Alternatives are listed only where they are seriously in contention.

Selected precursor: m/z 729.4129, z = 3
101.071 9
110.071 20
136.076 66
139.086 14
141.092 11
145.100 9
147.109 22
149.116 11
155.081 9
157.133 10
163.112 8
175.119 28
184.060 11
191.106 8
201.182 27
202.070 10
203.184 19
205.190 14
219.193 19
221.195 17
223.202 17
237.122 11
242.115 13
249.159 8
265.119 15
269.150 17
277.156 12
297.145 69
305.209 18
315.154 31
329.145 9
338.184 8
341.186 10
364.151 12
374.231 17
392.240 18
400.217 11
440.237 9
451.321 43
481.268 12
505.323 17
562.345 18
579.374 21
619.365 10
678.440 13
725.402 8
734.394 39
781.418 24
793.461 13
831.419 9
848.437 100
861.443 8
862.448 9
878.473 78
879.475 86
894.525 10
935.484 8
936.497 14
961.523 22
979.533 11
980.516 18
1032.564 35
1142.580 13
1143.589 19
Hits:
#1 [+304.2054]-SINDNIAIFTDVQK[+304.2054] (prob. 0.99)
Mods: an iTRAQ 8-plex tag on the N-terminus and an iTRAQ 8-plex tag on K14 | Monoisotopic mass: 2185.2204 Da | Error: -1.6 ppm | Matched intensity: 31% | Bond coverage: 12 of 13 | Neutral mass: 2185.217 Da | Residues the ladder does not order: I8-F9
Peak assignments:
451.321	y1
579.374	y2
678.440	y3
793.461	y4
894.525	y5
392.240	b1
505.323	b2
619.365	b3
734.394	b4
848.437	b5
961.523	b6
1032.564	b7
562.345	y2-NH3
831.419	b5-NH3
364.151	int. FTD
101.071	immonium Q
305.209	whole tag

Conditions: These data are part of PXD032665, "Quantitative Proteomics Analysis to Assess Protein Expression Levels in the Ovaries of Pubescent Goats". Taxon: Capra hircus. The enzyme used for digestion was trypsin. Recorded on Q Exactive HF.